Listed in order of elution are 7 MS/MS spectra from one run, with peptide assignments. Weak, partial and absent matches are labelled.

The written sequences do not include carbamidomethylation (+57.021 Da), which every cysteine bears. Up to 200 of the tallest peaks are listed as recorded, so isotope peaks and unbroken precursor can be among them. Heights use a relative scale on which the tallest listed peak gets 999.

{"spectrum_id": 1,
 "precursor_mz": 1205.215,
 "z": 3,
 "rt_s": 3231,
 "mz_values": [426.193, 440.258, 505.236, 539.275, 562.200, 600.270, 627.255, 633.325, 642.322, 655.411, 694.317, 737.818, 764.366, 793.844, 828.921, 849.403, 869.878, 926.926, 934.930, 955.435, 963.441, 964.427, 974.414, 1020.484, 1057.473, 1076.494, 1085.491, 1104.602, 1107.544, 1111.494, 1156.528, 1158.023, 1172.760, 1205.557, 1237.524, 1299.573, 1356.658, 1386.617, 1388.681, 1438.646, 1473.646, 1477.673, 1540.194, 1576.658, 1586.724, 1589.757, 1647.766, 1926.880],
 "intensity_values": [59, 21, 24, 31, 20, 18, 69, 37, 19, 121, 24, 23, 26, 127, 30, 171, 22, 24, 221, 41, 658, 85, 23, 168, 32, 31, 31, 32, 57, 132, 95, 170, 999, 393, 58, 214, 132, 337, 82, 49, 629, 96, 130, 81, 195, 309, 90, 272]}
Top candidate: KISENS[+79.9663]YSLDDLEIGPGQLSSSTFDSEKNESR selected as M+1 (confidence 30%); else KIS[+79.9663]ENSYSLDDLEIGPGQLSSSTFDSEKNESR selected as M+1 (confidence 30%); else KISENSYS[+79.9663]LDDLEIGPGQLSSSTFDSEKNESR selected as M+1 (confidence 25%)
Peaks accounted for (top candidate): y4 = 505.236, y5 = 633.325, y7 = 849.403, y8 = 964.427, y9 = 1111.494, y11 = 1299.573, y12 = 1386.617, y13 = 1473.646, y14 = 1586.724, y17²⁺ = 934.930, y18²⁺ = 963.441, b14-H3PO4 = 1589.757

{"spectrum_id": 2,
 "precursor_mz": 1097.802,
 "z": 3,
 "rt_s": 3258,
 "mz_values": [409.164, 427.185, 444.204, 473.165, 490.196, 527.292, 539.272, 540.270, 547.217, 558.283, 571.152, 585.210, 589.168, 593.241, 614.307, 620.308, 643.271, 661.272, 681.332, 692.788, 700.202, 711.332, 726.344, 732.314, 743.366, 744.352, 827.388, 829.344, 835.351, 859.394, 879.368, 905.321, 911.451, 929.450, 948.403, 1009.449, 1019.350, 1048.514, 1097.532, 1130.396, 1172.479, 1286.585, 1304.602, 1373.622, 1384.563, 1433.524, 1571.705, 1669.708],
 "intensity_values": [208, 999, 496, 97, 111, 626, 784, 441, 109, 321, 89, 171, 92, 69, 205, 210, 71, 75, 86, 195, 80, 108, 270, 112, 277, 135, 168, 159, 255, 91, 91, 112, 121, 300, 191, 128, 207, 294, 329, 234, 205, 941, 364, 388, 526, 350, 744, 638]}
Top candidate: ALSEEMADTLEEGSASPTSPDYS[+79.9663]LDSPGPEK selected as M+1 (confidence 60%); else ALSEEMADTLEEGSASPTSPDYSLDS[+79.9663]PGPEK selected as M+1 (confidence 30%)
Peaks accounted for (top candidate): y5 = 527.292, y6 = 614.307, y10 = 1172.479, y12 = 1384.563, y12²⁺ = 692.788, y15 = 1669.708, y15²⁺ = 835.351, b6 = 661.272, b7 = 732.314, b9 = 948.403, y7-H2O = 711.332, y9-H3PO4 = 911.451, y12-H3PO4 = 1286.585, y13-H3PO4 = 1373.622, y15-H3PO4 = 1571.705, b6-H2O = 643.271, b8-H2O = 829.344

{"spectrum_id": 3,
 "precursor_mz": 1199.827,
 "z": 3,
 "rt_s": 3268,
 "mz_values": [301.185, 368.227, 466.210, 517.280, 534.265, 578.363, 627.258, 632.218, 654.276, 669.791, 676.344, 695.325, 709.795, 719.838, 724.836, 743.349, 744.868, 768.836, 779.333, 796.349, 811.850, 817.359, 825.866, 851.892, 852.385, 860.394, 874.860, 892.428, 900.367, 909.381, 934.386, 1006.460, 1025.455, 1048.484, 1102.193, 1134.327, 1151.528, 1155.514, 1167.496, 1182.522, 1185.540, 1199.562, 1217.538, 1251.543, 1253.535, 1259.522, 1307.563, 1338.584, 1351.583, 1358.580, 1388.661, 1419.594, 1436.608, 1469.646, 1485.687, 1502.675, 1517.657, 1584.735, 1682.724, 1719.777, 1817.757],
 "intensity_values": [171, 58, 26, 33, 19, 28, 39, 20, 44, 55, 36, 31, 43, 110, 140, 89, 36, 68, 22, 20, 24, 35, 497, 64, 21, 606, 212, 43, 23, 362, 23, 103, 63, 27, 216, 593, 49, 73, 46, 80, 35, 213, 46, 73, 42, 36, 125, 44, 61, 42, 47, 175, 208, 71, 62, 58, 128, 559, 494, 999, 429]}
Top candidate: VKAS[+79.9663]PITNDGEDEFVPS[+79.9663]DGLDKDEYTFS[+79.9663]PGK (confidence 85%); else VKAS[+79.9663]PITNDGEDEFVPS[+79.9663]DGLDKDEYT[+79.9663]FSPGK (confidence 5%)
Mods: phosphorylation on S4, phosphorylation on S17 and phosphorylation on S28 | Explained intensity: 43% | Stretches of unproven order: V1-S4, P5-I6, T7-D9, G10-D12, F14-V15, P16-D18, G19-D21, K22-S28, P29-K31
Peaks accounted for (top candidate): y3 = 301.185, y10 = 1251.543, y13²⁺ = 768.836, b4 = 466.210, b6 = 676.344, b9 = 1006.460, b12 = 1307.563, b12²⁺ = 654.276, b13 = 1436.608, b15 = 1682.724, y5-H3PO4 = 517.280, y9-H3PO4 = 1025.455, y13-H3PO4²⁺ = 719.838, y14-H2O²⁺ = 817.359, y16-H3PO4 = 1817.757, y16-H3PO4²⁺ = 909.381, y27-H3PO4²⁺ = 1517.657, b4-H3PO4 = 368.227, b6-H3PO4 = 578.363, b13-NH3 = 1419.594, b13-H2O²⁺ = 709.795, b14-H3PO4 = 1485.687, b14-H3PO4²⁺ = 743.349, b15-H3PO4 = 1584.735

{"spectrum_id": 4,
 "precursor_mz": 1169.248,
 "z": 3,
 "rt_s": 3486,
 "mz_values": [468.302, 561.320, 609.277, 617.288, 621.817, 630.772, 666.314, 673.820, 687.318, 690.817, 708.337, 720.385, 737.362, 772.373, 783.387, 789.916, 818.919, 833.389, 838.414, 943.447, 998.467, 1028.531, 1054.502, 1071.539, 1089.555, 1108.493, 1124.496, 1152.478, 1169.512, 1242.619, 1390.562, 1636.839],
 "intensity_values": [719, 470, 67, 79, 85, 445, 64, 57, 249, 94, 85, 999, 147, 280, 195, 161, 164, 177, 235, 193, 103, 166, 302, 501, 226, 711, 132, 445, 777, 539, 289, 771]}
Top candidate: GSVPS[+79.9663]PSPRPQALDATQVPSPLPLAQPST[+79.9663]PPVR selected as M+1 (confidence 25%); else GSVPSPS[+79.9663]PRPQALDATQVPSPLPLAQPST[+79.9663]PPVR selected as M+1 (confidence 10%); else GSVPS[+79.9663]PSPRPQALDATQVPSPLPLAQPS[+79.9663]TPPVR selected as M+1 (confidence 10%); else GS[+79.9663]VPSPSPRPQALDATQVPSPLPLAQPST[+79.9663]PPVR selected as M+1 (confidence 5%)
Peaks accounted for (top candidate): y7 = 833.389, y11 = 1242.619, y11²⁺ = 621.817, y15 = 1636.839, y15²⁺ = 818.919, y8-H2O = 943.447

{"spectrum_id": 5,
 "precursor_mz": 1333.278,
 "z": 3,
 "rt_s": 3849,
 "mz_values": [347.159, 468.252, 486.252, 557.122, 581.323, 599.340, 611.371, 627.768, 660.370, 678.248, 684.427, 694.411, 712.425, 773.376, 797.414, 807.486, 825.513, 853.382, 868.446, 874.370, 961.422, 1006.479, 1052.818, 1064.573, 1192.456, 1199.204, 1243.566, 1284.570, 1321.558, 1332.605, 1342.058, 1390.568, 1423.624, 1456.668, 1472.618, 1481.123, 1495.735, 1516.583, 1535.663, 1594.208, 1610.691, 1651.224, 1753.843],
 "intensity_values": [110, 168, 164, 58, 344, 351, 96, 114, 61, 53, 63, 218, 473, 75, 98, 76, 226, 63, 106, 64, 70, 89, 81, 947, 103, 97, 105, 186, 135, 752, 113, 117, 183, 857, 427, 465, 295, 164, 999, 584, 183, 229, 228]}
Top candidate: LLTAAELLLDYDT[+79.9663]GSEEAEEGAESSQ[+0.9840]EPVAHTVSEPK selected as M+1 (confidence 35%); else LLTAAELLLDY[+79.9663]DTGSEEAEEGAESSQEPVAHTVSEPK selected as M+2 (confidence 25%); else LLTAAELLLDYDTGS[+79.9663]EEAEEGAESSQEPVAHTVSEPK selected as M+2 (confidence 15%); else LLTAAELLLDYDT[+79.9663]GSEEAEEGAESSQEPVAHTVSEPK selected as M+2 (confidence 10%)
Peaks accounted for (top candidate): y6 = 660.370, y7 = 797.414, y8 = 868.446, y10 = 1064.573, y17 = 1753.843, y19²⁺ = 1006.479, y27²⁺ = 1472.618, b6 = 599.340, b7 = 712.425, b8 = 825.513, y25-H3PO4²⁺ = 1284.570, y26-H3PO4²⁺ = 1342.058, y27-H3PO4²⁺ = 1423.624, y28-H3PO4²⁺ = 1481.123, y30-H3PO4²⁺ = 1594.208, b6-H2O = 581.323, b7-H2O = 694.411, b8-H2O = 807.486, a7 = 684.427

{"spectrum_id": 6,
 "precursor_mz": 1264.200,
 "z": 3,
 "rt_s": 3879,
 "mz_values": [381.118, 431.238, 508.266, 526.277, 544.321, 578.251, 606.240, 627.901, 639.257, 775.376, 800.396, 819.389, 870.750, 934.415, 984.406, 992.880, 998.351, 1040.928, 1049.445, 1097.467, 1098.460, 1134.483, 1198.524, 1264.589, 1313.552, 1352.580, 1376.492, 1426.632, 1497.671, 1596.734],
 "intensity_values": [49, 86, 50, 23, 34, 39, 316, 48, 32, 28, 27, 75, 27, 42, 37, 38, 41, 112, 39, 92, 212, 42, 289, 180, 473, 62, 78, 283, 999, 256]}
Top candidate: GRSPQPPAEEDEDDFDDTLVAIDT[+79.9663]YN[+0.9840]CDLHFK (confidence 25%); else GRS[+79.9663]PQPPAEEDEDDFDDTLVAIDTYNCDLHFK selected as M+1 (confidence 15%); else GRSPQPPAEEDEDDFDDTLVAIDT[+79.9663]YNCDLHFK selected as M+1 (confidence 10%)
Peaks accounted for (top candidate): y3 = 431.238, y4 = 544.321, y6 = 819.389, y7 = 934.415, y8 = 1097.467, y18²⁺ = 1134.483, b5 = 526.277, y10-NH3 = 1376.492, b5-H2O = 508.266, b18-NH3²⁺ = 992.880, b19-NH3²⁺ = 1049.445, b20-H2O²⁺ = 1098.460

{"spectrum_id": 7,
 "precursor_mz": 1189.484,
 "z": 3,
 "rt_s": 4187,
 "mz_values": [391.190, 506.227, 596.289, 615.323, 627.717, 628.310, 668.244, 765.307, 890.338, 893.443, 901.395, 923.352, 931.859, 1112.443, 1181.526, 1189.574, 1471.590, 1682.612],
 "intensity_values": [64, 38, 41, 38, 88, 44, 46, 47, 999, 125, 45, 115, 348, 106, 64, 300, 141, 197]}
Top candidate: YFDEEFTAQM[+15.9949]ITIT[+79.9663]PPDQDDSMECVDSER selected as M+1 (confidence 80%)
Peaks accounted for: y3 = 391.190, y4 = 506.227, y6 = 765.307, y9 = 1112.443, y14 = 1682.612, y15²⁺ = 890.338, y16-H3PO4²⁺ = 931.859, PPDQDD internal = 668.244

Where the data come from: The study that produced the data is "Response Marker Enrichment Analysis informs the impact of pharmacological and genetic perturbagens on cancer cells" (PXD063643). Sample organism: Homo sapiens. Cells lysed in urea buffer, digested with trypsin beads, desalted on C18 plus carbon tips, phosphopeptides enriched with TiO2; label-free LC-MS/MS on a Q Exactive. Experimental condition: strain: P31/FUJ; material: acute myeloid leukaemia cell line cells; health: acute myeloid leukaemia; treatment: cytarabine; dose: 2 µM; time: 6 h; extract: phosphopeptide enrichment (TiO2). Protein digestion was performed with trypsin. Spectra from Q Exactive.